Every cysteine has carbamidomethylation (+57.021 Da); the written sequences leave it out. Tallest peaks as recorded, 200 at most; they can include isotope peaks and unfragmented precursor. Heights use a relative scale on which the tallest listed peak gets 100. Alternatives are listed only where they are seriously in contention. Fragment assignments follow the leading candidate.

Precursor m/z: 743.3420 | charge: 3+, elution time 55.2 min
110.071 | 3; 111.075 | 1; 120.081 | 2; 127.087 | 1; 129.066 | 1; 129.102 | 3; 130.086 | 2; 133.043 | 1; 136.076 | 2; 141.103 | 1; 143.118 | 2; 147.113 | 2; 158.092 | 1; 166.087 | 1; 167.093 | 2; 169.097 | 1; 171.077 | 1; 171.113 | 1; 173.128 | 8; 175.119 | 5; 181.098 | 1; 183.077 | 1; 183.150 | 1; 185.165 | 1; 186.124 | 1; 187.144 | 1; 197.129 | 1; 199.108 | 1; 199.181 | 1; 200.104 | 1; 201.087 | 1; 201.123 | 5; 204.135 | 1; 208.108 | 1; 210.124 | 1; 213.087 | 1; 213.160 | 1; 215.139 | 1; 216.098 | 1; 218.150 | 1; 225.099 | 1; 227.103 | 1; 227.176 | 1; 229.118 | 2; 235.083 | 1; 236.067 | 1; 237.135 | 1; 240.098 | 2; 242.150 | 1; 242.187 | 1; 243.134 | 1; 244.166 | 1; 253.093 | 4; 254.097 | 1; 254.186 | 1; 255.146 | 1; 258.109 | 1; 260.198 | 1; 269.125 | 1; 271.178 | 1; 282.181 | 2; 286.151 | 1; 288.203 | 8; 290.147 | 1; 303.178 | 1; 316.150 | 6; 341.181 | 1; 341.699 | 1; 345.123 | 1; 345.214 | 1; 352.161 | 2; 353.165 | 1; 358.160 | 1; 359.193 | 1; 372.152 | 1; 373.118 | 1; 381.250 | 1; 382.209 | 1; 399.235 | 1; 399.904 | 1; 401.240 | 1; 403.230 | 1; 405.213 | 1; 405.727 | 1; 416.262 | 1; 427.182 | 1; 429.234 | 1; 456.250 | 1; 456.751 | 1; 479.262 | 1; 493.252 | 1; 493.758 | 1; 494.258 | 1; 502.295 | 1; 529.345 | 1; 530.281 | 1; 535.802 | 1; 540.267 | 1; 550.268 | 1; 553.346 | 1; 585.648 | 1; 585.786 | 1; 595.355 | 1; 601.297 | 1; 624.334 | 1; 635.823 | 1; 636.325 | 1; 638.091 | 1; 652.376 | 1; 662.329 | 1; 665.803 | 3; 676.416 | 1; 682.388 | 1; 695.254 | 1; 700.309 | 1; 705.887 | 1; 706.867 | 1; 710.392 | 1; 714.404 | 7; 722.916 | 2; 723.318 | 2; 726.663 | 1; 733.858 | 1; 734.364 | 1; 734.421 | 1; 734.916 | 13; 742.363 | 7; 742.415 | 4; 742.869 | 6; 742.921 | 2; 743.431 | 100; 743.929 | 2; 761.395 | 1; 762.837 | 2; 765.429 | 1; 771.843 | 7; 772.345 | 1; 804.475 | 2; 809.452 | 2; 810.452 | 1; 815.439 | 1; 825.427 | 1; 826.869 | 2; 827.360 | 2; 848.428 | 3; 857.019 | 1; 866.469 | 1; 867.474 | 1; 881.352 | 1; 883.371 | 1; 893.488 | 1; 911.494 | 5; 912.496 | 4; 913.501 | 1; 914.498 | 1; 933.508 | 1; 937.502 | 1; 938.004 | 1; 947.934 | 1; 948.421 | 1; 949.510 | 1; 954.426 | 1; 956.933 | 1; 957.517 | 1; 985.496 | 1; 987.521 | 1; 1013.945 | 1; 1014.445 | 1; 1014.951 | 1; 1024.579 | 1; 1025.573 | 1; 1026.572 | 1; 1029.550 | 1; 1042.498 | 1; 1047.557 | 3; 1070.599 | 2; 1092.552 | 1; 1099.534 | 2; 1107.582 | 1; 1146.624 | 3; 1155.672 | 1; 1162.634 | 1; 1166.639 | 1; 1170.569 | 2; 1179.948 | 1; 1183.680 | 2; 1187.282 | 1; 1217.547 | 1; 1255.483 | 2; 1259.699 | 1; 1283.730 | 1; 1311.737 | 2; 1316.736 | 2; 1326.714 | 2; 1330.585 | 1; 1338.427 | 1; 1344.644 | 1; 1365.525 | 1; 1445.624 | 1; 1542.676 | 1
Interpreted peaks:
| m/z | ion |
|---|---|
| 175.119 | y1 +R |
| 288.203 | y2 +L |
| 403.230 | y3 +D |
| 502.295 | y4 +V |
| 662.329 | y5 +C |
| 761.395 | y6 +V |
| 848.428 | y7 +S |
| 985.496 | y8 +H |
| 493.252 | y8(2+) |
| 1099.534 | y10 +GG |
| 550.268 | y10(2+) |
| 1170.569 | y11 +A |
| 585.786 | y11(2+) |
| 665.803 | y12(2+) +C |
| 1445.624 | y13 +N[Deamidated] |
| 723.318 | y13(2+) |
| 1542.676 | y14 +P |
| 771.843 | y14(2+) |
| 956.933 | y17(2+) +LEQ |
| 1014.445 | y18(2+) +D |
| 201.123 | b2 +SI |
| 316.150 | b3 +D |
| 429.234 | b4 +L |
| 158.092 | y1-NH3 |
| 271.178 | y2-NH3 |
| 762.837 | y14-H2O(2+) |
| 826.869 | y15-H2O(2+) |
| 827.360 | y15-NH3(2+) |
| 947.934 | y17-H2O(2+) |
| 948.421 | y17-NH3(2+) |
| 540.267 | b5-H2O |
| 173.128 | a2 |
| 401.240 | a4 |
| 358.160 | int(DLE) |
| 373.118 | int(PN[Deamidated]C) |
| 110.071 | immonium H |
| 133.043 | immonium C(cam) |
| 111.075 | immonium H isotope |
| 772.345 | y14(2+) isotope |
| 1014.951 | y18(2+) isotope |
Leading candidate: SIDLEQPN[Deamidated]CAGGHSVCVDLR
Match confidence: 99%
Chemical formula: C90H146N28O34S2; Share of listed intensity explained: 22%; Cleavages seen: 16 of 19; Protein match: Integrin alpha-7 (ITGA7, Q13683); Stretches of unproven order: S1-I2, E5-Q6

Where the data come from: In terms of species, the sample is from Homo sapiens. Conditions of this sample: clinical group: histologically normal; time: adult; material: heart; extract: SDS-PAGE gel protein fractionation; method: gel fractionation, LTQ Orbitrap Elite; fraction: 11. The digest was prepared with trypsin. Method used for fragmentation: HCD.